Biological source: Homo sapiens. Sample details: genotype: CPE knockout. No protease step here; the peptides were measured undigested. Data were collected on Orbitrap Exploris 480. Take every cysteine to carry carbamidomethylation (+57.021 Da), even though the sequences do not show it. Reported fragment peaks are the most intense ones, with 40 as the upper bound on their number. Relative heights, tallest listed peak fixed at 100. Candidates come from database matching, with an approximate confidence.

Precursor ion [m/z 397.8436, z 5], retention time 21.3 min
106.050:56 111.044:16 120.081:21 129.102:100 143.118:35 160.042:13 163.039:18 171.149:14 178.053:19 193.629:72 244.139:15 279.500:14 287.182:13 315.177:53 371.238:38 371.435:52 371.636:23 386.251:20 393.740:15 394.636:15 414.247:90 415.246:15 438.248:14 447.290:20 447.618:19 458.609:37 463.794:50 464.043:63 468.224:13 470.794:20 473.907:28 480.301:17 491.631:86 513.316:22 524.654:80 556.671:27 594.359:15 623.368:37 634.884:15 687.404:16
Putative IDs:
- SRAVVVKKIETRDGKLVS	99%
Error: +1.2 ppm
Organism: Homo sapiens
Precursor neutral mass: 1984.182 Da
Order taken from the database: S1-R2, K8-E10, T11-K15
Assignments:
- 106.050: y1+
- 244.139: b2+
- 287.182: a3+
- 315.177: b3+
- 386.251: a4+
- 414.247: b4+
- 438.248: y8++
- 458.609: y12+++
- 491.631: y13+++
- 513.316: b5+
- 524.654: y14+++
- 556.671: b15+++
- 594.359: b16+++
- 623.368: y11++
- 687.404: y12++